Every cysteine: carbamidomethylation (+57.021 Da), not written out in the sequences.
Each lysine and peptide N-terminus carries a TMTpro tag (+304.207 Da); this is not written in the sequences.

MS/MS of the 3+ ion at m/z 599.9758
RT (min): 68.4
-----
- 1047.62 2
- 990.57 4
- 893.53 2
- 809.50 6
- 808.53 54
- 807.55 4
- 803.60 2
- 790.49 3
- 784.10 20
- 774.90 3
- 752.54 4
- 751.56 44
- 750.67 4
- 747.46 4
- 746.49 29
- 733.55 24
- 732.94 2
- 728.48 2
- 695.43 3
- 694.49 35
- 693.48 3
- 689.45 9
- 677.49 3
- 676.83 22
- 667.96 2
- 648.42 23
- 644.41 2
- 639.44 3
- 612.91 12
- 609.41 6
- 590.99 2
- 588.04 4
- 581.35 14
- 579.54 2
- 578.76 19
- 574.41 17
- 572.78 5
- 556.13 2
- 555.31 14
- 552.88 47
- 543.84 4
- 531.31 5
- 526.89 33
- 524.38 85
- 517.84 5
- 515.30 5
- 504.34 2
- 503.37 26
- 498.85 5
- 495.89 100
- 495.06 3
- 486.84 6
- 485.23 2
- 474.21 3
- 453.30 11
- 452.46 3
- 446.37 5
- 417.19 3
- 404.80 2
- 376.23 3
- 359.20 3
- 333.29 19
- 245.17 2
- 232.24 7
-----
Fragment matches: 232.24 is y2, 333.29 is y3, 446.37 is y4, 452.46 is b1, 453.30 is b6^2, 495.89 is y10^2, 503.37 is y5, 504.34 is y5 M+1, 517.84 is b7-18^2, 524.38 is y11^2, 526.89 is b7^2, 552.88 is y12^2, 555.31 is b8^2, 574.41 is y6, 581.35 is b2, 609.41 is y13^2, 612.91 is b9^2, 639.44 is b10-18^2, 648.42 is b10^2, 676.83 is b11^2, 689.45 is y7, 694.49 is b3, 695.43 is b3 M+1, 733.55 is b12^2 or b4-18, 746.49 is y8, 747.46 is y8 M+1, 751.56 is b4, 752.54 is b4 M+1, 784.10 is b13^2, 790.49 is b5-18, 808.53 is b5, 809.50 is b5 M+1, 893.53 is y9, 990.57 is y10, 1047.62 is y11
Peptide matches:
* FEIGGPM[+15.9949]GDAGLTGR [99%]
Modifications: oxidation on M7
Theoretical neutral mass: 1796.9052 Da
Intensity explained: 87%
Cleavages seen: 13 of 14
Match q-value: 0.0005
Measured neutral mass: 1796.906 Da
Stretches of unproven order: G14-R15

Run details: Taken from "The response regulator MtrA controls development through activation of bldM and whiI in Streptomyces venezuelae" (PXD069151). The sample was sourced from Streptomyces venezuelae. The study asks how the response regulator MtrA controls development in Streptomyces venezuelae, whose deletion mutant is bald on R2YE but sporulates on MYM agar. Wild-type and mtrA deletion strains were grown on MYM or R2YE (without glucose) agar and compared by TMT-multiplexed proteomics. Sample details: strain: NRRL B-65442; material: mycelium from agar colonies; time: 5 days; mixed channels: wild type and mtrA deletion, each on MYM agar and R2YE agar; genome: NZ_CP018074.1. Digestion: trypsin. Fragment spectra were generated by CID and measured on Orbitrap Eclipse. MS2 resolution: low (0.5 m/z tolerance).